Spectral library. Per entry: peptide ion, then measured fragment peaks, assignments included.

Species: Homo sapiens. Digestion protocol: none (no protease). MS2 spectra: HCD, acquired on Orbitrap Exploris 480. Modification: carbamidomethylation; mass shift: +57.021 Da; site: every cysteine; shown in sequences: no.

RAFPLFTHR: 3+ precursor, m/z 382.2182
m/z 110.07, Int. 136 H immonium
m/z 112.08, Int. 44
m/z 120.08, Int. 716 F immonium
m/z 129.10, Int. 72
m/z 130.05, Int. 76
m/z 132.07, Int. 70
m/z 136.08, Int. 48
m/z 138.10, Int. 77
m/z 147.10, Int. 51
m/z 165.07, Int. 107
m/z 172.11, Int. 54
m/z 175.12, Int. 237 y1
m/z 180.08, Int. 62
m/z 190.14, Int. 44
m/z 193.10, Int. 56
m/z 208.64, Int. 52
m/z 228.15, Int. 55 b2
m/z 235.07, Int. 76
m/z 236.64, Int. 45 b4^2
m/z 295.15, Int. 48 y2-17
m/z 300.69, Int. 51
m/z 312.18, Int. 127 y2
m/z 327.08, Int. 48
m/z 347.22, Int. 146 a3
m/z 354.20, Int. 54
m/z 364.18, Int. 169
m/z 364.26, Int. 115
m/z 365.17, Int. 53
m/z 365.24, Int. 44
m/z 373.21, Int. 103
m/z 373.73, Int. 115
m/z 375.21, Int. 999 b3
m/z 376.90, Int. 48
m/z 413.23, Int. 329 y3
m/z 542.29, Int. 80 y4-18
m/z 557.36, Int. 173 a5
m/z 560.29, Int. 436 y4
m/z 585.35, Int. 205 b5
m/z 618.37, Int. 48
m/z 673.38, Int. 64 y5
Certainty: 99%

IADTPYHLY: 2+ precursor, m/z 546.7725
m/z 110.07, Int. 494 H immonium
m/z 120.08, Int. 81
m/z 129.10, Int. 303
m/z 136.08, Int. 128 Y immonium
m/z 147.10, Int. 85
m/z 157.13, Int. 999 a2
m/z 165.07, Int. 87
m/z 172.11, Int. 85
m/z 185.13, Int. 576 b2
m/z 190.12, Int. 79
m/z 217.08, Int. 120 int DT
m/z 223.16, Int. 78 int HL-28
m/z 251.15, Int. 238 int HL
m/z 288.12, Int. 72
m/z 300.16, Int. 158 b3
m/z 357.16, Int. 108
m/z 370.19, Int. 76
m/z 398.18, Int. 330 int PYH
m/z 432.22, Int. 513 y3
m/z 442.21, Int. 154
m/z 499.23, Int. 107 int TPYH
m/z 511.27, Int. 186 int PYHL
m/z 518.31, Int. 130
m/z 528.25, Int. 117
m/z 537.82, Int. 71
m/z 586.26, Int. 148
m/z 595.28, Int. 74
m/z 612.32, Int. 73
m/z 614.26, Int. 232
m/z 657.30, Int. 117
m/z 685.29, Int. 175
m/z 692.34, Int. 420 y5
m/z 709.33, Int. 86
m/z 727.34, Int. 176
m/z 770.39, Int. 79 a7
m/z 793.39, Int. 224 y6
m/z 798.38, Int. 226 b7
m/z 890.40, Int. 93 y7-18
m/z 908.41, Int. 237 y7
m/z 979.45, Int. 360 y8
Certainty: 99%

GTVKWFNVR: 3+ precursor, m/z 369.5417
m/z 113.07, Int. 238
m/z 120.08, Int. 280 F immonium
m/z 129.10, Int. 999
m/z 130.07, Int. 111
m/z 131.08, Int. 303 a2
m/z 141.07, Int. 52 b2-18
m/z 155.12, Int. 29
m/z 158.09, Int. 30 y1-17
m/z 159.08, Int. 140 b2
m/z 159.09, Int. 137 W immonium
m/z 170.06, Int. 31
m/z 173.13, Int. 99
m/z 175.12, Int. 194 y1
m/z 186.12, Int. 30
m/z 212.14, Int. 41
m/z 228.17, Int. 88 int VK
m/z 232.11, Int. 54
m/z 240.13, Int. 44 b3-18
m/z 257.16, Int. 28 y2-17
m/z 263.66, Int. 31
m/z 274.19, Int. 152 y2
m/z 284.01, Int. 40
m/z 287.01, Int. 40
m/z 306.16, Int. 26
m/z 337.19, Int. 51
m/z 363.54, Int. 25 precursor-18^3
m/z 371.20, Int. 72 y3-17
m/z 388.23, Int. 266 y3
m/z 399.20, Int. 60
m/z 414.25, Int. 28 int VKW
m/z 416.73, Int. 69 y6-17^2
m/z 425.24, Int. 139 y6^2
m/z 434.25, Int. 29
m/z 474.78, Int. 23 y7^2
m/z 518.27, Int. 35 y4-17
m/z 535.30, Int. 290 y4
m/z 572.32, Int. 28 b5
m/z 704.35, Int. 69 y5-17
m/z 721.38, Int. 704 y5
m/z 849.47, Int. 40 y6
Certainty: 99%

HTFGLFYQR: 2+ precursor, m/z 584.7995
m/z 110.07, Int. 999 H immonium
m/z 120.08, Int. 382 F immonium
m/z 129.10, Int. 443
m/z 136.08, Int. 97 Y immonium
m/z 141.10, Int. 61
m/z 143.12, Int. 67
m/z 166.10, Int. 88
m/z 175.12, Int. 82 y1
m/z 182.08, Int. 58
m/z 195.09, Int. 97
m/z 211.12, Int. 76 a2
m/z 233.13, Int. 54
m/z 239.11, Int. 245 b2
m/z 324.15, Int. 57
m/z 329.15, Int. 74
m/z 371.20, Int. 205
m/z 405.76, Int. 53
m/z 406.26, Int. 94
m/z 420.25, Int. 47
m/z 479.29, Int. 93
m/z 479.79, Int. 212
m/z 539.30, Int. 62
m/z 540.30, Int. 73
m/z 556.32, Int. 66
m/z 557.33, Int. 120
m/z 558.32, Int. 60
m/z 566.36, Int. 143
m/z 567.30, Int. 96
m/z 575.79, Int. 232 precursor-18^2
m/z 613.31, Int. 56 y4
m/z 668.39, Int. 80
m/z 726.40, Int. 73 y5
m/z 778.43, Int. 64
m/z 783.42, Int. 160 y6
m/z 810.50, Int. 55
m/z 811.51, Int. 62
m/z 838.50, Int. 55
m/z 930.48, Int. 461 y7
m/z 1031.53, Int. 329 y8
m/z 1041.51, Int. 186
Certainty: 99%